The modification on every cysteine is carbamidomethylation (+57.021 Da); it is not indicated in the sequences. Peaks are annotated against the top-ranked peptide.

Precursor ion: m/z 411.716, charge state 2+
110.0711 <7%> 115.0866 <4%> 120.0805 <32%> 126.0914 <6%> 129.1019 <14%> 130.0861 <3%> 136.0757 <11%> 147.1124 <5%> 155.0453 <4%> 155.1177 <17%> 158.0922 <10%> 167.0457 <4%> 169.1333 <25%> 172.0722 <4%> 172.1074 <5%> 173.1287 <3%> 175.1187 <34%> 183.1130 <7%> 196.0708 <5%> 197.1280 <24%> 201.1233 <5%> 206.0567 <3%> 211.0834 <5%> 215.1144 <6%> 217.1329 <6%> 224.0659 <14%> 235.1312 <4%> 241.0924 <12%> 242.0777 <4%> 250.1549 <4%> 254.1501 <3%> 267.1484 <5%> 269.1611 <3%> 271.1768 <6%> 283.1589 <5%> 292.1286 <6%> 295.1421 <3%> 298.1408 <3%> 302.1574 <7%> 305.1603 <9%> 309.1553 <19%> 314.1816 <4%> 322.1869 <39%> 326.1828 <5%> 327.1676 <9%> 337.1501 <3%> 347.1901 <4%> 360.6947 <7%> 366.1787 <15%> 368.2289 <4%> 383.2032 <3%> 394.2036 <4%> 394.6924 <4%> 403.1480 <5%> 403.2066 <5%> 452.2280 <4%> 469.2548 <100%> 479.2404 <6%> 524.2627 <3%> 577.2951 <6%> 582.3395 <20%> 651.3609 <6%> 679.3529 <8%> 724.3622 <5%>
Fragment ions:
y1 +R	175.1187
y2 +F	322.1869
y3 +F	469.2548
y4 +L	582.3395
y5 +S(-18.01)	651.3609
y5 2+	326.1828
y6 2+ +N	383.2032
b2 +GN	172.0722
b3 +S(-18.01)	241.0924
y1-NH3	158.0922
y2-NH3	305.1603
y3-NH3	452.2280
y4-NH3 2+	283.1589
b2-NH3	155.0453
b3-NH3	224.0659
b4-NH3	337.1501
precursor-NH3 2+	403.2066
internal-S(-18.01)L-CO	155.1177
internal-S(-18.01)L	183.1130
internal-FF-CO	267.1484
internal-FF	295.1421
F immonium	120.0805
Best candidate: GNS(-18.01)LFFR (90%)
Elemental formula: C39H55N11O9; Share of listed intensity explained: 54%; Backbone bonds with an ion: 6 of 6; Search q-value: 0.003; Precursor neutral mass: 821.417 Da; Residues whose order the peaks leave open: none

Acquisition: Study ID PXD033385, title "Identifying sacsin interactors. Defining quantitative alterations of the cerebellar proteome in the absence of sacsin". The study's record names Homo sapiens and Mus musculus. Experimental condition: strain: C57BL/6; material: cerebellum; genotype: Sacs knockout; extract: whole tissue lysate (8 M urea); method: Orbitrap Exploris 480. The peptides result from digestion with trypsin. Precursors were fragmented using HCD.